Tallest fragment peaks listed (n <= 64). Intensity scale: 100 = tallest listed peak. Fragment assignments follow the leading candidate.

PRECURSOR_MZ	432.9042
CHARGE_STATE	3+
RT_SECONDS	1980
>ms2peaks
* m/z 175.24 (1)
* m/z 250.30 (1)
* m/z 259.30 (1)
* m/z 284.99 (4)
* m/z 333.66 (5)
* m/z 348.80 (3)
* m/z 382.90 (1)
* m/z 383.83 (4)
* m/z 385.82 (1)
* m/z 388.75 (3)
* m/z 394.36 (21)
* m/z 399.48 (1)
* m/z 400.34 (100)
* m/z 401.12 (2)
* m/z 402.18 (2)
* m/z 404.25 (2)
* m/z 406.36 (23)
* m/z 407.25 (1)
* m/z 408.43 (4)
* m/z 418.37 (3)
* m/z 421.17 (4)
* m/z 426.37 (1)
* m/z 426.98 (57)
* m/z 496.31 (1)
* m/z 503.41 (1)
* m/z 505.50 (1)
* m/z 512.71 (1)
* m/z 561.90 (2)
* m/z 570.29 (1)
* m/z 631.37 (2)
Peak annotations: 333.66 [b3^2] | 284.99 [b3-98^2] | 348.80 [b4-98^2] | 388.75 [b4-18^2] | 400.34 [prec-98^3] | 426.98 [prec-18^3]
Sequence: (+229.16)-IRS(+79.97)QTNLR
Certainty: 99%
Chemical formula: C48[13C]4H95N17[15N]O18P
Intensity explained: 67%
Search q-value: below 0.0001
From protein: Isoform 2 of MAP/microtubule affinity-regulating kinase 4 (Mark4, Q8CIP4-2)
Protein positions: 652-659
Neutral mass: 1295.691 Da
Order not shown by the fragments: I1-S3, Q4-R8

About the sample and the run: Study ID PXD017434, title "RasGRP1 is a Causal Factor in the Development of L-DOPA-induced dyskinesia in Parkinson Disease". Source species: Mus musculus. The study asks how striatal RasGRP1 contributes to L-DOPA-induced dyskinesia in a 6-hydroxydopamine lesioned mouse model of Parkinson disease. Striatum from wild type and RasGRP1 knockout mice treated with L-DOPA was analysed by TMT-labelled phosphoproteomics, with both genotypes multiplexed in each plex. Sample details: material: striatum; treatment: L-DOPA; extract: phosphopeptide enrichment (Fe-NTA). Protein cleavage by trypsin. For these measurements the instrument was Orbitrap Fusion and fragmentation was done by CID. Low-resolution MS/MS; allow 0.5 m/z on fragment masses.